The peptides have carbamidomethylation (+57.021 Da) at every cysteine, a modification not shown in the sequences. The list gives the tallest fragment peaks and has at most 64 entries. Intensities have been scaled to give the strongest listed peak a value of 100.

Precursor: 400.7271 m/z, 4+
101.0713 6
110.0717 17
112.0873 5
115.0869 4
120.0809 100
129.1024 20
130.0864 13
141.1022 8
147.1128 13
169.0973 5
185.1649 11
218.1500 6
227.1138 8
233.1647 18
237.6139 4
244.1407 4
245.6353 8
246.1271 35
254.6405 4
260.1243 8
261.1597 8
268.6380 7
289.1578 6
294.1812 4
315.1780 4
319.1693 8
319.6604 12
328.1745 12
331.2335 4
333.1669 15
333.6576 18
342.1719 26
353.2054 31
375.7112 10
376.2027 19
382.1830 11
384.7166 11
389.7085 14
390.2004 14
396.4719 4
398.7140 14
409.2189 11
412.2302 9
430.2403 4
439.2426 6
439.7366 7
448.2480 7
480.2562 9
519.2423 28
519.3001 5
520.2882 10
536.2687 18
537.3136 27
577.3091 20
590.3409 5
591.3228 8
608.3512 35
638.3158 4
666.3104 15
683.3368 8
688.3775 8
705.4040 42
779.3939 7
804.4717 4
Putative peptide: QNRHFIVPASRFK [high]
PTMs: none
Formula: C73H114N24O17
Theoretical neutral mass: 1598.8794 Da
Error: -0.1 ppm
Share of listed intensity explained: 75%
Bond coverage: 8 of 12
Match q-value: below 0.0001
Organism: Mus musculus
Measured neutral mass: 1598.879 Da
Residues whose order the peaks leave open: Q1-H4, S10-R11
Fragment matches: a1 101.0713, imm. H 110.0717, imm. R-NH3 112.0873, imm. F 120.0809, y1-H2O 129.1024, y1-NH3 130.0864, internal PA-CO 141.1022, y1 147.1128, internal PA 169.0973, internal FI-CO 233.1647, internal SR 244.1407, b4-NH3²⁺ 260.1243, internal FI 261.1597, b4²⁺ 268.6380, y2 294.1812, internal ASR 315.1780, b5-H2O²⁺ 333.1669, b5-NH3²⁺ 333.6576, b5²⁺ 342.1719, y6²⁺ 353.2054, b3-NH3 382.1830, b6-H2O²⁺ 389.7085, b6-NH3²⁺ 390.2004, precursor-NH3⁴⁺ 396.4719, b6²⁺ 398.7140, internal PASR 412.2302, b7-H2O²⁺ 439.2426, b7-NH3²⁺ 439.7366, b7²⁺ 448.2480, b4-NH3 519.2423, y4-H2O 519.3001, y4-NH3 520.2882, b4 536.2687, y4 537.3136, y5-H2O 590.3409, y5-NH3 591.3228, y5 608.3512, b5-NH3 666.3104, b5 683.3368, y6-NH3 688.3775, y6 705.4040, b6-NH3 779.3939, y7 804.4717

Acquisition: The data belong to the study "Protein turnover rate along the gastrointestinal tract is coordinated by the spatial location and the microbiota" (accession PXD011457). Species of origin: Mus musculus. The sample: fraction: SAX fraction pH 11. Peptides were generated by digestion with trypsin. The peptide ions were fragmented by HCD.